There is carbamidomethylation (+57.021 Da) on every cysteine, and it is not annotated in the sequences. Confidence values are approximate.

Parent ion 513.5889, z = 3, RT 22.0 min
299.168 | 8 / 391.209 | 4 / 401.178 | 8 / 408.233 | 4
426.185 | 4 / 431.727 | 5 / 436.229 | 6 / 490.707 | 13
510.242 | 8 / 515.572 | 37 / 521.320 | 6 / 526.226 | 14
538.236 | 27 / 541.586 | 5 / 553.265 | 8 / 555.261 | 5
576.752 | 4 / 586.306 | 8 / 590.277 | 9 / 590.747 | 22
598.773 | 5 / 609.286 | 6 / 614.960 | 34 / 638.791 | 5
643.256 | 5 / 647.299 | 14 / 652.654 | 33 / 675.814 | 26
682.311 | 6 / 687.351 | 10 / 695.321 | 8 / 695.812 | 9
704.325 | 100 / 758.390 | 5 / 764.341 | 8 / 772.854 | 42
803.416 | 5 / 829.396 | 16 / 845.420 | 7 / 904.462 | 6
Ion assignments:
b3: 401.178
b7 2+: 426.185
b8 2+: 490.707
a4: 510.242
b9 2+: 526.226
b4: 538.236
b10 2+: 590.747
internal-PTDEAE: 643.256
y7: 803.416
y8: 904.462
First choice: RDEHPTDEAELVK
Confidence in the match: secure
PTMs: none
Error: +4.9 ppm
Protein match: MobA-like NTP transferase domain-containing protein (NEF87_004220, A0ABY6HWM5)
Protein positions: 199-211
Neutral mass: 1537.745 Da
Residues whose order the peaks leave open: R1-E3, L11-K13

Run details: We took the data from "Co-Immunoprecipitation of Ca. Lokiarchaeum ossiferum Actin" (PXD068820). Species sampled: Candidatus Lokiarchaeum ossiferum. Recorded for this sample: material: formaldehyde-crosslinked cell lysate; treatment: IgG beads (control); extract: immunoprecipitation, on-bead digest. Enzymatic digestion was performed using trypsin. Measured on timsTOF HT.